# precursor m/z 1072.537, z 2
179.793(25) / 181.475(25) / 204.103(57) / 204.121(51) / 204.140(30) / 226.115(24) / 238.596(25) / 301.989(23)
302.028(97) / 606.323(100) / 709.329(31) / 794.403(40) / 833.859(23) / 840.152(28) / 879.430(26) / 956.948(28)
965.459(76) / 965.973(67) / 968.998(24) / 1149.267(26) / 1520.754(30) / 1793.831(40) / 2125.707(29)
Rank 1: LTHNQDLGSSSPISTPQFSK (fairly confident)
Modified residues: none
Elemental formula: C92H146N26O33
Organism: Homo sapiens
Measured neutral mass: 2143.059 Da
Ions assigned: y_5 = 606.323, y_18(2+) = 965.459, y_7 = 794.403, b_6 = 709.329, y_18-NH3(2+) = 956.948, b_8 = 879.430

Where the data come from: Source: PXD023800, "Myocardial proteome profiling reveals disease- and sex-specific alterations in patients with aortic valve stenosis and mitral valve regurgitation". The sample originates from Homo sapiens. Conditions of this sample: run type: pooled QC; method: Q Exactive HF-X, label-free data-dependent acquisition, unfractionated. Enzymatic digestion was performed using trypsin. For these spectra the fragmentation method was HCD.